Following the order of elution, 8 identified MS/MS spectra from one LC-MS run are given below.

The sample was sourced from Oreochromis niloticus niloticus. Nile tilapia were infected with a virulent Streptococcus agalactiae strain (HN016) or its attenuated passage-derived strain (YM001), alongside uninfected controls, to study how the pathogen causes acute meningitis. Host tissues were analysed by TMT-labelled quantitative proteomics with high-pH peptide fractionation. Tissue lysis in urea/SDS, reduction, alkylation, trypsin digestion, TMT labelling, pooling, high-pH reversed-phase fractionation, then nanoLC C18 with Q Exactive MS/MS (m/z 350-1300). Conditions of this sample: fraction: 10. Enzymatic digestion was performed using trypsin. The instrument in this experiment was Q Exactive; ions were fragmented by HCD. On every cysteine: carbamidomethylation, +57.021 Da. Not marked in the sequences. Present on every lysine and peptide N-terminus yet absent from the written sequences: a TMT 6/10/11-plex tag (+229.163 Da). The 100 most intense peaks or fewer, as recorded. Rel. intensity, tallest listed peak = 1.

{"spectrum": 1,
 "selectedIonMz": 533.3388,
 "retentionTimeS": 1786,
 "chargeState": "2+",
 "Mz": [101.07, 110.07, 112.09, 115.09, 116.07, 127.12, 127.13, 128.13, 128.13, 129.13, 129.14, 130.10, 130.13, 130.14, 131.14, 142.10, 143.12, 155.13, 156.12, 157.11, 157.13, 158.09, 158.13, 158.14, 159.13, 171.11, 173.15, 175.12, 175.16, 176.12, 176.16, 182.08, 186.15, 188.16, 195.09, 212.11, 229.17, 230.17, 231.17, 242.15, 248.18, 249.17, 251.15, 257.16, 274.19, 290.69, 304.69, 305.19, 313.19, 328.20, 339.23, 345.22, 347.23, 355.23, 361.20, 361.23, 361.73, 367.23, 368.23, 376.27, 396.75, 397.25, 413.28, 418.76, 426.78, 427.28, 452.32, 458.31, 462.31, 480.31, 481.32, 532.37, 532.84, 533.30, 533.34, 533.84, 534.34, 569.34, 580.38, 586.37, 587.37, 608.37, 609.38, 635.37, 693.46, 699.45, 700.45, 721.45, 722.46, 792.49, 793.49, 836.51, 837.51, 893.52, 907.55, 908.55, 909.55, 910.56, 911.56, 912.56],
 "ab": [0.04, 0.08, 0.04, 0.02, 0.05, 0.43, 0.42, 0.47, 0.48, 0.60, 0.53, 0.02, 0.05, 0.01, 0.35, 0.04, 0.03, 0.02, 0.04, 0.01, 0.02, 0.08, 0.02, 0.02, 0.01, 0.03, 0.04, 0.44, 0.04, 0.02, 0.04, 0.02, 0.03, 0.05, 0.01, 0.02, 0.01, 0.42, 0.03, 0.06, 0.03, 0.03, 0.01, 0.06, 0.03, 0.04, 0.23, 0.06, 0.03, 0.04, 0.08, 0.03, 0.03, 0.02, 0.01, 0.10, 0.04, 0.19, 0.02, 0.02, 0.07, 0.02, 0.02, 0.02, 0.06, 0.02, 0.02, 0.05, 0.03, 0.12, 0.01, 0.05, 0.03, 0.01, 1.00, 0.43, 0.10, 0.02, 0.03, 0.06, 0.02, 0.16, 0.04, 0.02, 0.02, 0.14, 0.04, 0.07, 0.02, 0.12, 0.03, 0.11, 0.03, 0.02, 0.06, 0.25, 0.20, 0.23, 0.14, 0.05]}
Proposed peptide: HLQLAVR (confidence 99%)
Backbone bonds with an ion: 6 of 6 | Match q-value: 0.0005
Assignments: 175.12 = y1; 274.19 = y2; 345.22 = y3; 458.31 = y4; 586.37 = y5; 699.45 = y6; 367.23 = b1; 480.31 = b2; 608.37 = b3; 721.45 = b4; 361.23 = b4++; 792.49 = b5; 396.75 = b5++; 157.11 = y1-H2O; 158.09 = y1-NH3; 257.16 = y2-NH3; 328.20 = y3-NH3; 569.34 = y5-NH3; 339.23 = a1; 452.32 = a2; 580.38 = a3; 693.46 = a4; 533.34 = parent++; 143.12 = internal AV-CO; 171.11 = internal AV; 242.15 = internal LQ; 313.19 = internal QLA; 355.23 = internal LQL; 101.07 = immonium Q; 110.07 = immonium H; 112.09 = immonium R-NH3; 230.17 = intact tag; 127.12 = reporter ion; 127.13 = reporter ion; 128.13 = reporter ion; 128.13 = reporter ion; 129.13 = reporter ion; 129.14 = reporter ion; 130.13 = reporter ion; 130.14 = reporter ion; 131.14 = reporter ion; 176.12 = y1 13C; 231.17 = intact tag 13C; 361.73 = b4++ 13C; 368.23 = b1 13C; 397.25 = b5++ 13C; 481.32 = b2 13C; 533.84 = parent++ 13C; 534.34 = parent++ 13C2; 587.37 = y5 13C; 609.38 = b3 13C; 700.45 = y6 13C; 722.46 = b4 13C; 793.49 = b5 13C

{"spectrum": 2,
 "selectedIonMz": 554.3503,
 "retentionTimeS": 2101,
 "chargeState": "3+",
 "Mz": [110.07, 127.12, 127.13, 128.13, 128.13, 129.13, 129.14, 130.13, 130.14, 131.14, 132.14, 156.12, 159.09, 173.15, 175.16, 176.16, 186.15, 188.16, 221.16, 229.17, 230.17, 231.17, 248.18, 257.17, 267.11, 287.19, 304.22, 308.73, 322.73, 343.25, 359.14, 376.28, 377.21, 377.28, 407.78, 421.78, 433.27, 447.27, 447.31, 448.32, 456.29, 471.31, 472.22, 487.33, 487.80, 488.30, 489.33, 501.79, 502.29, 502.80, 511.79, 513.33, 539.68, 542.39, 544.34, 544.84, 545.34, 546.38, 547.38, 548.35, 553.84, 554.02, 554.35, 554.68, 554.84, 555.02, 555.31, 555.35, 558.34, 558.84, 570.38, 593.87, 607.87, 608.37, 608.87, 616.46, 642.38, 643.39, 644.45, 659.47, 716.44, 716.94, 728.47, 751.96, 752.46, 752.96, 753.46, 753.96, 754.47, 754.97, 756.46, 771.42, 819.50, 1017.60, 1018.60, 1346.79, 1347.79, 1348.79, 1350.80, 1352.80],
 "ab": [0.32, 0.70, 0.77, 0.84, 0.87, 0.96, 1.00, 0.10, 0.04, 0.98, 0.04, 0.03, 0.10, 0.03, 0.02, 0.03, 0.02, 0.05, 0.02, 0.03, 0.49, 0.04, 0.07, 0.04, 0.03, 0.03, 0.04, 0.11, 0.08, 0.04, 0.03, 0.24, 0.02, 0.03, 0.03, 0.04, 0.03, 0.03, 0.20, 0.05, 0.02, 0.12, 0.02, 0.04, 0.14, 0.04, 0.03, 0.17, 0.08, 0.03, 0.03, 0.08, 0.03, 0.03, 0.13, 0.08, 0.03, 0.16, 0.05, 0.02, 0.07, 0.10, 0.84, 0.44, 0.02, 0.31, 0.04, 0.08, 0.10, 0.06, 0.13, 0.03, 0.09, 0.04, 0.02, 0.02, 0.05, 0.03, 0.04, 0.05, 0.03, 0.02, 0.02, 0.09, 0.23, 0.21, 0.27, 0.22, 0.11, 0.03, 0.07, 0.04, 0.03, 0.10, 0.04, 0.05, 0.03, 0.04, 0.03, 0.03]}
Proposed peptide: GKPTCIVAK (confidence 99%)
Backbone bonds with an ion: 7 of 8 | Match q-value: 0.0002 | Organism: Oreochromis niloticus
Assignments: 376.28 = y1; 447.31 = y2; 546.38 = y3; 659.47 = y4; 819.50 = y5; 1017.60 = y7; 287.19 = b1; 644.45 = b2; 322.73 = b2++; 421.78 = b4++; 501.79 = b5++; 558.34 = b6++; 607.87 = b7++; 616.46 = a2; 548.35 = parent-H2O+++; 554.35 = parent+++; 359.14 = internal PTC; 472.22 = internal PTCI; 230.17 = intact tag; 127.12 = reporter ion; 127.13 = reporter ion; 128.13 = reporter ion; 128.13 = reporter ion; 129.13 = reporter ion; 129.14 = reporter ion; 130.13 = reporter ion; 130.14 = reporter ion; 131.14 = reporter ion; 132.14 = reporter ion 13C; 231.17 = intact tag 13C; 377.28 = y1 13C; 448.32 = y2 13C; 502.29 = b5++ 13C; 502.80 = b5++ 13C2; 547.38 = y3 13C; 554.68 = parent+++ 13C; 555.02 = parent+++ 13C2; 555.35 = parent+++ 13C3; 558.84 = b6++ 13C; 608.37 = b7++ 13C; 608.87 = b7++ 13C2; 1018.60 = y7 13C
Further peaks fit a co-eluting peptide: IQVWHEEHK (3+), giving 471.31 = b2; 513.33 = y2; 570.38 = b3; 642.38 = y3; 756.46 = b4; 771.42 = y4

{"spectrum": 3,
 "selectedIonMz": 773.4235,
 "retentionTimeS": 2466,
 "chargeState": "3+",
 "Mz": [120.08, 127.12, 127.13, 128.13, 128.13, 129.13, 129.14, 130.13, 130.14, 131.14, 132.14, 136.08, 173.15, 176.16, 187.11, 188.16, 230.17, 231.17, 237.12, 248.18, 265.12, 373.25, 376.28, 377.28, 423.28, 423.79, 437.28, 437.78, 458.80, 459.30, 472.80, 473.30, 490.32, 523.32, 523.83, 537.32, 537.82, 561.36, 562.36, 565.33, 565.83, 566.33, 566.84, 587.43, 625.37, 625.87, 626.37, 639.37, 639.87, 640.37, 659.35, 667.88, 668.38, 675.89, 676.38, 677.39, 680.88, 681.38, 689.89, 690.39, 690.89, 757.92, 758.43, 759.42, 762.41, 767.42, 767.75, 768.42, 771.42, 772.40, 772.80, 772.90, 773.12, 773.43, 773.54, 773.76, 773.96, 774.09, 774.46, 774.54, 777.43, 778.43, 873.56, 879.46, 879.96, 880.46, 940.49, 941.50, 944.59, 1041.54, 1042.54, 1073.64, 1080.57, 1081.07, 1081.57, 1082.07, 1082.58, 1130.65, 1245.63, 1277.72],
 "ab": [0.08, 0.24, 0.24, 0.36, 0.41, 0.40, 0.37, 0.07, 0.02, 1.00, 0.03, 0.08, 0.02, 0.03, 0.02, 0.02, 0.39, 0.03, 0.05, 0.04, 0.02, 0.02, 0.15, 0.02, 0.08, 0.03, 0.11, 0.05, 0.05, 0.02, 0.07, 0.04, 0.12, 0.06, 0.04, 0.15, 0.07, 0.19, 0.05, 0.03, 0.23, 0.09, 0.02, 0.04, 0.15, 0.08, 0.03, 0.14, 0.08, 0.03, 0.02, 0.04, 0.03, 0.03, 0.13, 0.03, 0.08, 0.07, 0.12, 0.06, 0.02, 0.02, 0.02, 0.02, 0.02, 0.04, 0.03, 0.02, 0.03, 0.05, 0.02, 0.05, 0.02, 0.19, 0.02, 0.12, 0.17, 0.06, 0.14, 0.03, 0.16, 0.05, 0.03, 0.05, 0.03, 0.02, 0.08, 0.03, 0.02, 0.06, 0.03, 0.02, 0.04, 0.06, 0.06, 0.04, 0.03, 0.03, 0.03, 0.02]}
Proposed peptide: KTGQAEGFTYTDANK (confidence 99%)
Backbone bonds with an ion: 13 of 14 | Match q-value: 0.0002 | Organism: Oreochromis niloticus
Assignments: 376.28 = y1; 490.32 = y2; 561.36 = y3; 676.38 = y4; 777.43 = y5; 940.49 = y6; 1041.54 = y7; 1245.63 = y9; 587.43 = b1; 373.25 = b3++; 873.56 = b4; 437.28 = b4++; 944.59 = b5; 472.80 = b5++; 1073.64 = b6; 537.32 = b6++; 1130.65 = b7; 565.83 = b7++; 1277.72 = b8; 639.37 = b8++; 689.89 = b9++; 771.42 = b10++; 879.46 = b12++; 659.35 = y4-NH3; 759.42 = y5-H2O; 680.88 = b9-H2O++; 762.41 = b10-H2O++; 767.42 = parent-H2O+++; 773.43 = parent+++; 237.12 = internal TY-CO; 265.12 = internal TY; 120.08 = immonium F; 136.08 = immonium Y; 230.17 = intact tag; 127.12 = reporter ion; 127.13 = reporter ion; 128.13 = reporter ion; 128.13 = reporter ion; 129.13 = reporter ion; 129.14 = reporter ion; 130.13 = reporter ion; 130.14 = reporter ion; 131.14 = reporter ion; 132.14 = reporter ion 13C; 231.17 = intact tag 13C; 377.28 = y1 13C; 437.78 = b4++ 13C; 473.30 = b5++ 13C; 537.82 = b6++ 13C; 562.36 = y3 13C; 566.33 = b7++ 13C; 566.84 = b7++ 13C2; 639.87 = b8++ 13C; 640.37 = b8++ 13C2; 677.39 = y4 13C; 681.38 = b9-H2O++ 13C; 690.39 = b9++ 13C; 690.89 = b9++ 13C2; 767.75 = parent-H2O+++ 13C; 773.76 = parent+++ 13C; 774.09 = parent+++ 13C2; 778.43 = y5 13C; 879.96 = b12++ 13C; 880.46 = b12++ 13C2; 941.50 = y6 13C; 1042.54 = y7 13C

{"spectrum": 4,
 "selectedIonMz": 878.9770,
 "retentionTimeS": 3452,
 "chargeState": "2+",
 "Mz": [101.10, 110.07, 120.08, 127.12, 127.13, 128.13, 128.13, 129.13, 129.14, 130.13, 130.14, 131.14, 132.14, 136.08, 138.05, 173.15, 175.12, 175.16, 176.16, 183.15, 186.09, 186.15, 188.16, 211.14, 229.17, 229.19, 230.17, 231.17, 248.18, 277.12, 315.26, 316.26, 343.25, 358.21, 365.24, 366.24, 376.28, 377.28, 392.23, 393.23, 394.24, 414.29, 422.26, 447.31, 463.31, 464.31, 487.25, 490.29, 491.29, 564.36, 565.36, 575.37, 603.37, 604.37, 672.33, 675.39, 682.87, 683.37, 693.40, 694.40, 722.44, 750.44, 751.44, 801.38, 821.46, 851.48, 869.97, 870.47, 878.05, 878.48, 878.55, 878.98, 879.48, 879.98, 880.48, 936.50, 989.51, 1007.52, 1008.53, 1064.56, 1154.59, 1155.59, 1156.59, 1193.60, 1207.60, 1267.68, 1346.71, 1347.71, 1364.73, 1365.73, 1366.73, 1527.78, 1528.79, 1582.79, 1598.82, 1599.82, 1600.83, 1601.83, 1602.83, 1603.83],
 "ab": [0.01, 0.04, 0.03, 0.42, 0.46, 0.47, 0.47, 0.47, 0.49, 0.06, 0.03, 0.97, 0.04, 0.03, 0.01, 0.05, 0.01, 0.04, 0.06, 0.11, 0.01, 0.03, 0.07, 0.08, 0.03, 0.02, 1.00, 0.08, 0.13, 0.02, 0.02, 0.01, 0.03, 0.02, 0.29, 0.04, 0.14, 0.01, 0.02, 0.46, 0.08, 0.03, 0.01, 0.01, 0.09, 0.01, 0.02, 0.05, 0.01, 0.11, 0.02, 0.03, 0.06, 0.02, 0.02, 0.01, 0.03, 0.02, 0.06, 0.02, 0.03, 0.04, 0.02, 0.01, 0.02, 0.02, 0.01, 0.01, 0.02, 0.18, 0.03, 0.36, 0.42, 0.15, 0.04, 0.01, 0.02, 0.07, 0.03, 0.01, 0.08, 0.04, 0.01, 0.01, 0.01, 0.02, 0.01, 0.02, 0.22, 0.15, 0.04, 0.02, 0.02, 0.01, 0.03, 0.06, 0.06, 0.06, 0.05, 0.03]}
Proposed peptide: YPIFEGQETSK (confidence 99%)
Backbone bonds with an ion: 9 of 10 | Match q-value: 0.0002 | Organism: Oreochromis niloticus
Assignments: 376.28 = y1; 463.31 = y2; 564.36 = y3; 693.40 = y4; 821.46 = y5; 1007.52 = y7; 1154.59 = y8; 1267.68 = y9; 1364.73 = y10; 682.87 = y10++; 393.23 = b1; 490.29 = b2; 603.37 = b3; 750.44 = b4; 936.50 = b6; 1064.56 = b7; 1193.60 = b8; 675.39 = y4-H2O; 989.51 = y7-H2O; 1346.71 = y10-H2O; 1347.71 = y10-NH3; 365.24 = a1; 575.37 = a3; 722.44 = a4; 869.97 = parent-H2O++; 878.98 = parent++; 183.15 = internal PI-CO; 186.09 = internal GQ; 211.14 = internal PI; 277.12 = internal FE; 358.21 = internal PIF; 487.25 = internal PIFE; 672.33 = internal PIFEGQ; 120.08 = immonium F; 136.08 = immonium Y; 230.17 = intact tag; 127.12 = reporter ion; 127.13 = reporter ion; 128.13 = reporter ion; 128.13 = reporter ion; 129.13 = reporter ion; 129.14 = reporter ion; 130.13 = reporter ion; 130.14 = reporter ion; 131.14 = reporter ion; 132.14 = reporter ion 13C; 231.17 = intact tag 13C; 366.24 = a1 13C; 377.28 = y1 13C; 394.24 = b1 13C; 464.31 = y2 13C; 491.29 = b2 13C; 565.36 = y3 13C; 604.37 = b3 13C; 683.37 = y10++ 13C; 694.40 = y4 13C; 751.44 = b4 13C; 870.47 = parent-H2O++ 13C; 879.48 = parent++ 13C; 879.98 = parent++ 13C2; 880.48 = parent++ 13C3; 1008.53 = y7 13C; 1155.59 = y8 13C; 1156.59 = y8 13C2; 1365.73 = y10 13C; 1366.73 = y10 13C2

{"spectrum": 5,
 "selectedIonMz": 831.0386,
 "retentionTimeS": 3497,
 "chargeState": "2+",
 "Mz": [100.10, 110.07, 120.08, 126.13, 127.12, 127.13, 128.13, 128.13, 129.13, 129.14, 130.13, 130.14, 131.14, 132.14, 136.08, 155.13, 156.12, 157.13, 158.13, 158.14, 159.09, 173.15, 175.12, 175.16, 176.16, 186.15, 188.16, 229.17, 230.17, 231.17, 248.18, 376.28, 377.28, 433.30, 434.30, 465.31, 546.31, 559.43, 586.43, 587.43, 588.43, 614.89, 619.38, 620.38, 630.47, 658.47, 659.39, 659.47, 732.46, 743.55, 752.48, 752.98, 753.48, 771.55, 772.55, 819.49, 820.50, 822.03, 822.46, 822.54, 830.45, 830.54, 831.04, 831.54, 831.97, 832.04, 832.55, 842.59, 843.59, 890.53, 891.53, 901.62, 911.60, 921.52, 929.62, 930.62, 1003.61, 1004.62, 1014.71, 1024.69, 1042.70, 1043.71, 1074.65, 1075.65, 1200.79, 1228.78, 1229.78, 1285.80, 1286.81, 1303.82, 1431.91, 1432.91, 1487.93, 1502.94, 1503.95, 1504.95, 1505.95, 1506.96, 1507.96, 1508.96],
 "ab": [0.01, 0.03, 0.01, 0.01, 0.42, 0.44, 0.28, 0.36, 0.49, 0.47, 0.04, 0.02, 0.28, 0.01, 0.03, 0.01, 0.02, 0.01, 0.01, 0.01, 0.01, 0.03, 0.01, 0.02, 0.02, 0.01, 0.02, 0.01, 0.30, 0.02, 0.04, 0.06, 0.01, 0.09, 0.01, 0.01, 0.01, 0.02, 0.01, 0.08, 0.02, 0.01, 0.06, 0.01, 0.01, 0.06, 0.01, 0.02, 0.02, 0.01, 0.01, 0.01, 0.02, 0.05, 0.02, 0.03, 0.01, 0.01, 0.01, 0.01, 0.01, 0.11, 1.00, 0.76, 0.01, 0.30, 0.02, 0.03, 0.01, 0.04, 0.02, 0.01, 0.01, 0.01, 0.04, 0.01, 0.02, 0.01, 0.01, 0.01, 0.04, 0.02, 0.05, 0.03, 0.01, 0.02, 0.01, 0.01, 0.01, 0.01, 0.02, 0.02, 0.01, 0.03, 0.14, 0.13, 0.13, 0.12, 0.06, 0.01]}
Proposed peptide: KAIASLWGK (confidence 99%)
Backbone bonds with an ion: 8 of 8 | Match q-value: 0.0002 | Organism: Oreochromis niloticus
Assignments: 376.28 = y1; 433.30 = y2; 619.38 = y3; 732.46 = y4; 819.49 = y5; 890.53 = y6; 1003.61 = y7; 1074.65 = y8; 587.43 = b1; 658.47 = b2; 771.55 = b3; 842.59 = b4; 929.62 = b5; 465.31 = b5++; 1042.70 = b6; 1228.78 = b7; 614.89 = b7++; 1285.80 = b8; 911.60 = b5-H2O; 1024.69 = b6-H2O; 559.43 = a1; 630.47 = a2; 743.55 = a3; 901.62 = a5; 1014.71 = a6; 1200.79 = a7; 822.03 = parent-H2O++; 831.04 = parent++; 159.09 = immonium W; 230.17 = intact tag; 126.13 = reporter ion; 127.12 = reporter ion; 127.13 = reporter ion; 128.13 = reporter ion; 128.13 = reporter ion; 129.13 = reporter ion; 129.14 = reporter ion; 130.13 = reporter ion; 130.14 = reporter ion; 131.14 = reporter ion; 132.14 = reporter ion 13C; 231.17 = intact tag 13C; 377.28 = y1 13C; 434.30 = y2 13C; 588.43 = b1 13C; 620.38 = y3 13C; 659.47 = b2 13C; 772.55 = b3 13C; 820.50 = y5 13C; 822.54 = parent-H2O++ 13C; 831.54 = parent++ 13C; 832.04 = parent++ 13C2; 832.55 = parent++ 13C3; 843.59 = b4 13C; 891.53 = y6 13C; 930.62 = b5 13C; 1004.62 = y7 13C; 1043.71 = b6 13C; 1075.65 = y8 13C; 1229.78 = b7 13C; 1286.81 = b8 13C

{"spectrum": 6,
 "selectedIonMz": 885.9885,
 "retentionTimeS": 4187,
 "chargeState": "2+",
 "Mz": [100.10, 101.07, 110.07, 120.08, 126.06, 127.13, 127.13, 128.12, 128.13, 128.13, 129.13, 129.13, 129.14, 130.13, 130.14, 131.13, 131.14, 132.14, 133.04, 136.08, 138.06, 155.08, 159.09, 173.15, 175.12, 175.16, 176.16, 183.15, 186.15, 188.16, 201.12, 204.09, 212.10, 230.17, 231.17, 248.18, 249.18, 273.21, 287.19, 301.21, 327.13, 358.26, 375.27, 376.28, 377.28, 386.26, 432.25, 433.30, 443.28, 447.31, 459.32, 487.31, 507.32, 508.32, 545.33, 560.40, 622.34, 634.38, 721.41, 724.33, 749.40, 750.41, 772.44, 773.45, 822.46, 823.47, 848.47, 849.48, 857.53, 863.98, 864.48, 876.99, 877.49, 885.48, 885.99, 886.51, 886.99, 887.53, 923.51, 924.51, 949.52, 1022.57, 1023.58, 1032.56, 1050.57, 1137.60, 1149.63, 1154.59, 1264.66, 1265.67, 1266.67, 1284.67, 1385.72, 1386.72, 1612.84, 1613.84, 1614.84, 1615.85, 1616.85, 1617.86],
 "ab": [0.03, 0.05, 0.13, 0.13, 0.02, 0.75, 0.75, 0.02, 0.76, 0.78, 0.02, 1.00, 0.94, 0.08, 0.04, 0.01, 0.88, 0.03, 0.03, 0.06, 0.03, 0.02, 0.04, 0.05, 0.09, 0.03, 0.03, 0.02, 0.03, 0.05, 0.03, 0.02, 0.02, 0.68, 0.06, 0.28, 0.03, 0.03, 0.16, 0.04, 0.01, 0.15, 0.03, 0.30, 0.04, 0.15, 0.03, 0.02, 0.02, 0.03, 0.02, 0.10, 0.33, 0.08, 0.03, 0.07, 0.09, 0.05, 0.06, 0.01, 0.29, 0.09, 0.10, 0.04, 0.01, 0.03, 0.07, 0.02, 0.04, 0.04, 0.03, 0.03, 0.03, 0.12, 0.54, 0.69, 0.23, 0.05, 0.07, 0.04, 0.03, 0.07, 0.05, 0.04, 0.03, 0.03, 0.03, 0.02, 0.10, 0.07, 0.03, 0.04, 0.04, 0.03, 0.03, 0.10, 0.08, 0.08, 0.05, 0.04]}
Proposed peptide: GVTFDVTTVDMK (confidence 99%)
Backbone bonds with an ion: 11 of 11 | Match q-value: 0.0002 | Organism: Oreochromis niloticus
Assignments: 376.28 = y1; 507.32 = y2; 622.34 = y3; 721.41 = y4; 822.46 = y5; 923.51 = y6; 1022.57 = y7; 1137.60 = y8; 1284.67 = y9; 1385.72 = y10; 287.19 = b1; 386.26 = b2; 487.31 = b3; 634.38 = b4; 749.40 = b5; 848.47 = b6; 949.52 = b7; 1050.57 = b8; 1149.63 = b9; 1264.66 = b10; 1032.56 = b8-H2O; 358.26 = a2; 459.32 = a3; 876.99 = parent-H2O++; 885.99 = parent++; 201.12 = internal VT; 120.08 = immonium F; 230.17 = intact tag; 127.13 = reporter ion; 127.13 = reporter ion; 128.12 = reporter ion; 128.13 = reporter ion; 128.13 = reporter ion; 129.13 = reporter ion; 129.13 = reporter ion; 129.14 = reporter ion; 130.13 = reporter ion; 130.14 = reporter ion; 131.13 = reporter ion; 131.14 = reporter ion; 132.14 = reporter ion 13C; 231.17 = intact tag 13C; 377.28 = y1 13C; 508.32 = y2 13C; 750.41 = b5 13C; 849.48 = b6 13C; 877.49 = parent-H2O++ 13C; 924.51 = y6 13C; 1023.58 = y7 13C; 1265.67 = b10 13C; 1266.67 = b10 13C2; 1386.72 = y10 13C

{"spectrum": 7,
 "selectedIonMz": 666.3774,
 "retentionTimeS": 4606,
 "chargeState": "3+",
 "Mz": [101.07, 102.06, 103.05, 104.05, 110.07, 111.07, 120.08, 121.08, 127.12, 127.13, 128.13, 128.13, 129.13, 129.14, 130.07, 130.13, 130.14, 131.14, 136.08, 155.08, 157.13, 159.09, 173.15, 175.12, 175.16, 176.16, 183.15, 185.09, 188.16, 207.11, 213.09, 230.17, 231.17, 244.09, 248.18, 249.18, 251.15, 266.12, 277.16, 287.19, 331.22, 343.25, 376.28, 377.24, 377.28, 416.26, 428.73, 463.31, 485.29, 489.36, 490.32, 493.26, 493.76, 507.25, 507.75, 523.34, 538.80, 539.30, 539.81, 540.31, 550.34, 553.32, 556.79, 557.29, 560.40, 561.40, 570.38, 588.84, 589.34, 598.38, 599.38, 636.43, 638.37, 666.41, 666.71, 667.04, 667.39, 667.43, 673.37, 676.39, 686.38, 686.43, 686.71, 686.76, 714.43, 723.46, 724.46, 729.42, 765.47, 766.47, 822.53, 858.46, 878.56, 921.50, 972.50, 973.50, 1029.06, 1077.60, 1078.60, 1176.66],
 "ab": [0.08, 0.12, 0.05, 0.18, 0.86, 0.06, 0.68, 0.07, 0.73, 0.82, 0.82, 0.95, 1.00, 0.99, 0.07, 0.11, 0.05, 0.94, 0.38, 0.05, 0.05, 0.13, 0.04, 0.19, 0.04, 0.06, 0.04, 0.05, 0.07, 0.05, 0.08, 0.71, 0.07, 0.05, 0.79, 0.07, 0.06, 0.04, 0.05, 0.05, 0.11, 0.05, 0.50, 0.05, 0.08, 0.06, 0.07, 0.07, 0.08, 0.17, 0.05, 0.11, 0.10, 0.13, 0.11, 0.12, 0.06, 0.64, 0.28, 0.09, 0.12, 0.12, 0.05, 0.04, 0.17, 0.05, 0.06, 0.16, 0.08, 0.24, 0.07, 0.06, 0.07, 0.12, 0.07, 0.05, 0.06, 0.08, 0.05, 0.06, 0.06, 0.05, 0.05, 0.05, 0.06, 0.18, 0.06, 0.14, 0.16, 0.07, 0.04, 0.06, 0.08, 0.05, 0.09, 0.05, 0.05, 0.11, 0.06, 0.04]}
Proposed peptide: TPGLMENFLVIHQLR (confidence 99%)
Backbone bonds with an ion: 11 of 14 | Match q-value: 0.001
Assignments: 175.12 = y1; 416.26 = y3; 553.32 = y4; 277.16 = y4++; 765.47 = y6; 878.56 = y7; 331.22 = b1; 485.29 = b3; 598.38 = b4; 729.42 = b5; 858.46 = b6; 972.50 = b7; 570.38 = a4; 101.07 = immonium Q; 102.06 = immonium E; 104.05 = immonium M; 110.07 = immonium H; 120.08 = immonium F; 230.17 = intact tag; 127.12 = reporter ion; 127.13 = reporter ion; 128.13 = reporter ion; 128.13 = reporter ion; 129.13 = reporter ion; 129.14 = reporter ion; 130.13 = reporter ion; 130.14 = reporter ion; 131.14 = reporter ion; 111.07 = immonium H 13C; 121.08 = immonium F 13C; 231.17 = intact tag 13C; 599.38 = b4 13C; 766.47 = y6 13C; 973.50 = b7 13C

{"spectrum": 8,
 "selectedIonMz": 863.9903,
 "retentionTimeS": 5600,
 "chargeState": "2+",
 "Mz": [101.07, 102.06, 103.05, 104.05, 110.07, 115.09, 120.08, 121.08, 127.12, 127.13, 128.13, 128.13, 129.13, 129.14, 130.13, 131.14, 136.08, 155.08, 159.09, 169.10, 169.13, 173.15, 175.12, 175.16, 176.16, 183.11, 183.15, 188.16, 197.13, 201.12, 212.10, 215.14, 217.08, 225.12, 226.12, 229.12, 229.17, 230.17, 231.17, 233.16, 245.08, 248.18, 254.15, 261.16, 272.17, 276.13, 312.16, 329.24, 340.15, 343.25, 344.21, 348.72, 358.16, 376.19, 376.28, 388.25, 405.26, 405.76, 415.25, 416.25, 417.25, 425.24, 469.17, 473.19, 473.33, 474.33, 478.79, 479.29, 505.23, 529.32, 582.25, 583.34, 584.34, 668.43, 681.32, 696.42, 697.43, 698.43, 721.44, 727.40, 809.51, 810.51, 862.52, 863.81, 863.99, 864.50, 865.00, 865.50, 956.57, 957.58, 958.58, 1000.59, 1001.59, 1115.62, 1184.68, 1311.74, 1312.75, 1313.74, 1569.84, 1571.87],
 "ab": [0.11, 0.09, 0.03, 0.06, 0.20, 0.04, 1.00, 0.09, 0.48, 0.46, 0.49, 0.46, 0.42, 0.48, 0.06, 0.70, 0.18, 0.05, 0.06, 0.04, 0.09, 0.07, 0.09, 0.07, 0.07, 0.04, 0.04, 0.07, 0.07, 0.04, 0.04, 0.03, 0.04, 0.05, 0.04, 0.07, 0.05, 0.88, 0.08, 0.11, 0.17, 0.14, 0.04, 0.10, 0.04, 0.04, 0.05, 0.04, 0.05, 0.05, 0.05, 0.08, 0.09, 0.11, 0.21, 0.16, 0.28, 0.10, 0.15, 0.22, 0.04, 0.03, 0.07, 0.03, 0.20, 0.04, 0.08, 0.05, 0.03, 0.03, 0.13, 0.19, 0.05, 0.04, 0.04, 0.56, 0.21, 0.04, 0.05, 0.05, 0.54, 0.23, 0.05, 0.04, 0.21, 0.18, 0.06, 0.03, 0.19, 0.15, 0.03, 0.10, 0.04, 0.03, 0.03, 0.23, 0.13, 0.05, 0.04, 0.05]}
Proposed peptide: WPVDLFQNLLPR (confidence 99%)
Backbone bonds with an ion: 5 of 11 | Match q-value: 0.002 | Organism: Oreochromis niloticus
Assignments: 175.12 = y1; 272.17 = y2; 1000.59 = y8; 1311.74 = y11; 416.25 = b1; 727.40 = b4; 1115.62 = b7; 388.25 = a1; 863.99 = parent++; 312.16 = internal PVD; 376.19 = internal DLF; 425.24 = internal PVDL; 101.07 = immonium Q; 120.08 = immonium F; 159.09 = immonium W; 230.17 = intact tag; 127.12 = reporter ion; 127.13 = reporter ion; 128.13 = reporter ion; 128.13 = reporter ion; 129.13 = reporter ion; 129.14 = reporter ion; 130.13 = reporter ion; 131.14 = reporter ion; 121.08 = immonium F 13C; 231.17 = intact tag 13C; 417.25 = b1 13C; 864.50 = parent++ 13C; 865.00 = parent++ 13C2; 865.50 = parent++ 13C3; 1001.59 = y8 13C; 1312.75 = y11 13C; 1313.74 = y11 13C2